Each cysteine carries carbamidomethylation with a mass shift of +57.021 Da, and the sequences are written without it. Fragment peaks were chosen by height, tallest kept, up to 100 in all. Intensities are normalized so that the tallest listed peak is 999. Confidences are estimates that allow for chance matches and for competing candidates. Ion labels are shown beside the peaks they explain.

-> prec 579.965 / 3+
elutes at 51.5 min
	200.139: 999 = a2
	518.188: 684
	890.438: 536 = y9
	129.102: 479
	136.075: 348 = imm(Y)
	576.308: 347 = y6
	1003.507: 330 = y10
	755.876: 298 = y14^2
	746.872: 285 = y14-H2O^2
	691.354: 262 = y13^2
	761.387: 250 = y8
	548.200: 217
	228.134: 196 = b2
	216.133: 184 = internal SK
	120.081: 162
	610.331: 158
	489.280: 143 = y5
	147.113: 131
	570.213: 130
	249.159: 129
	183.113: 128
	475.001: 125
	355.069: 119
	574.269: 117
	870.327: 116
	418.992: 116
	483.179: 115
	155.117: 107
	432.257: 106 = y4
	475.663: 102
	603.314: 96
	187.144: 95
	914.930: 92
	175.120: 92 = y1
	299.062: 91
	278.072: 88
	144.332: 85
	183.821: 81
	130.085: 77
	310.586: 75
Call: NIEYSKIENASGGTVR (99%)
Modifications: none; Explained intensity: 53%; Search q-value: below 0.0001; Order not fixed by the main ion series: N1-I2, Y4-K6, N9-A10, G13-V15

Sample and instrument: The sample material stems from Bacillus atrophaeus ATCC 9372. Conditions of this sample: strain: ATCC 9372; material: spores; extract: SDS-PAGE single band, trypsin digest. Proteolytic enzyme: trypsin. The mass spectrometer was Q Exactive HF.